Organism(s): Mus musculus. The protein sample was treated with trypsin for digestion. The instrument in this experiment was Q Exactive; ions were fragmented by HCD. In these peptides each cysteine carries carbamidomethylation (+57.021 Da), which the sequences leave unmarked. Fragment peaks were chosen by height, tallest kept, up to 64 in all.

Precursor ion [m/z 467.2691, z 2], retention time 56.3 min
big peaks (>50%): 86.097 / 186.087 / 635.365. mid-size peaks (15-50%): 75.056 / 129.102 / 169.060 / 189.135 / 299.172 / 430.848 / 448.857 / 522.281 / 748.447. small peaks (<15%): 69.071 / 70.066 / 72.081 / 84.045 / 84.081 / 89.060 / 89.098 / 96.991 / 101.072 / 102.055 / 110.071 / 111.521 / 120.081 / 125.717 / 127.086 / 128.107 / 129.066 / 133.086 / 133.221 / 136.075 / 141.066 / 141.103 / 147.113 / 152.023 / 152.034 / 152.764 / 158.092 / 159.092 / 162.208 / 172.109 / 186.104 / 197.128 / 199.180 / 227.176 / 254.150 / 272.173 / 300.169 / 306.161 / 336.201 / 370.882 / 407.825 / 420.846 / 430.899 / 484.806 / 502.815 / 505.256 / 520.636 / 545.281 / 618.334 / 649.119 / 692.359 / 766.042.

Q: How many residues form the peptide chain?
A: 7 residues in total.

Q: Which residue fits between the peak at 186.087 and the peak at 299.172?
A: The residue mass of leucine or isoleucine (L/I) is 113.084, which matches the gap of 113.085.

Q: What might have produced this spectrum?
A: GQILWFR[+14.0157]
Match probability: 90%

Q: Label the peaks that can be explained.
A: 189.135 -> y1; 336.201 -> y2; 522.281 -> y3; 635.365 -> y4; 748.447 -> y5; 186.087 -> b2; 299.172 -> b3; 172.109 -> y1-NH3; 505.256 -> y3-NH3; 618.334 -> y4-NH3; 169.060 -> b2-NH3; 158.092 -> a2; 199.180 -> int. IL-CO; 227.176 -> int. IL; 272.173 -> int. LW-CO; 300.169 -> int. LW; 84.045 -> imm(Q-NH3); 86.097 -> imm(L/I); 101.072 -> imm(Q); 120.081 -> imm(F); 159.092 -> imm(W)

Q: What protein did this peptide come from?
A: Plasma membrane calcium-transporting ATPase 2 (Atp2b2, Q9R0K7), residues 1081 to 1087; number of other genes with the same peptide: 2.

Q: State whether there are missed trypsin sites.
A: Missed sites: 0.

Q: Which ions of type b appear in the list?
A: b2 and b3.